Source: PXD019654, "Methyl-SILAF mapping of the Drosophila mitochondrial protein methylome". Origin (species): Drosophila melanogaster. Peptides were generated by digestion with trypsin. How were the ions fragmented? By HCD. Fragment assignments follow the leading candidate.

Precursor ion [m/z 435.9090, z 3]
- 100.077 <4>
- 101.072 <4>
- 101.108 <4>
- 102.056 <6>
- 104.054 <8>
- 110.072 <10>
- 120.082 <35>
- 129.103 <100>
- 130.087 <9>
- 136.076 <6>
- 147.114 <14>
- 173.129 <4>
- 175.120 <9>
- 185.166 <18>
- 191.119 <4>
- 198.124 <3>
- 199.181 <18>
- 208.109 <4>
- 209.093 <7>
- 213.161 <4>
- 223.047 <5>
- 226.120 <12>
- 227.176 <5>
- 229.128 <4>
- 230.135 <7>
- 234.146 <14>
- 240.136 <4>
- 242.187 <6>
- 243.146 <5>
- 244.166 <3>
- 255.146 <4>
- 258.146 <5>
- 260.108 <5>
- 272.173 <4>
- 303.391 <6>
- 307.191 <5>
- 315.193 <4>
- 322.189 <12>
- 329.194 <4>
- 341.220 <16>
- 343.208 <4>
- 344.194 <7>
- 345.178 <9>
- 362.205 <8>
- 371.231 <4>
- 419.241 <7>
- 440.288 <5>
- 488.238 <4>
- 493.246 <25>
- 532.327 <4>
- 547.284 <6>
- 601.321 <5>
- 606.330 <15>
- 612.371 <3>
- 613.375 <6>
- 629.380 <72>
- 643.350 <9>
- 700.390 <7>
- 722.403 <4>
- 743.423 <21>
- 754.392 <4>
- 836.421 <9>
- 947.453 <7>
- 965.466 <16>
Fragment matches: 101.072 is Q immonium | 101.108 is K immonium | 102.056 is E immonium | 104.054 is M immonium | 129.103 is y1-H2O | 130.087 is y1-NH3 | 147.114 is y1 | 185.166 is a2 | 213.161 is b2 | 234.146 is y2 | 344.194 is y3-H2O | 345.178 is y3-NH3 | 362.205 is y3 | 371.231 is int LKE | 488.238 is int KETE | 493.246 is y4 | 547.284 is y9^2+ | 606.330 is y5 | 700.390 is b6 | 836.421 is y7 | 947.453 is y8-H2O | 965.466 is y8
Top hit: VLKETELMQSK
P(correct): 99%
Molecular formula: C56H100N14O19S
Precursor error: +3.2 ppm
Intensity explained: 45%
Protein match: Large ribosomal subunit protein bL32m (mRpL32, Q9V9Z1)
Residues: 115-125
Organism: Drosophila melanogaster